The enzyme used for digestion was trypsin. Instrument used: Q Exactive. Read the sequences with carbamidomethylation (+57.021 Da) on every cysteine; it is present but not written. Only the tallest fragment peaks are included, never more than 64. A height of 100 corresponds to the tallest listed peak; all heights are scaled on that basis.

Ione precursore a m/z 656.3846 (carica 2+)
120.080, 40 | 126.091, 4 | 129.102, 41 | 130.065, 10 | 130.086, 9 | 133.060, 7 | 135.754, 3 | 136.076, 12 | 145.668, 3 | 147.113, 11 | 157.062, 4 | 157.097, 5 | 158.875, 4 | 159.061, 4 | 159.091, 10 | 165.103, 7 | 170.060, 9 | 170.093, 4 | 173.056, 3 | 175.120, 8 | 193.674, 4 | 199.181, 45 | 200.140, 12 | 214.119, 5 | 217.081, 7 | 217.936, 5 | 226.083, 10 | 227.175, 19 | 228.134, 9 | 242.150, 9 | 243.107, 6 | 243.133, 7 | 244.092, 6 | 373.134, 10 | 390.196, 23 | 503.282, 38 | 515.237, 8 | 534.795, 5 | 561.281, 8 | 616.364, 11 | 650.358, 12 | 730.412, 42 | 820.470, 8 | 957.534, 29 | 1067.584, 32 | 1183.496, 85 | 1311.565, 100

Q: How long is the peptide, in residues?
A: Length: 11 residues.

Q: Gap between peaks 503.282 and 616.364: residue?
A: The residue matching the gap of 113.082 is leucine or isoleucine (L/I), residue mass 113.084.

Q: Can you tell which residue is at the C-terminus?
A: The residue is lysine (K).

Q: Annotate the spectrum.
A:
mz,ion
129.102,y1-H2O
130.086,y1-NH3
147.113,y1
199.181,a2
227.175,b2
390.196,y3
503.282,y4
534.795,y9-NH3++
616.364,y5
730.412,y6
957.534,y8
1067.584,y9-H2O

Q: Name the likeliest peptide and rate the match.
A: {"LLQNINILNEK": 0.99}

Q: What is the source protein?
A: Parasite-infected erythrocyte surface protein (PF3D7_0103900, Q8I2A1), residues 445 to 455.

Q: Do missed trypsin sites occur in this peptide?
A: None.

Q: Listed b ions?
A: b2.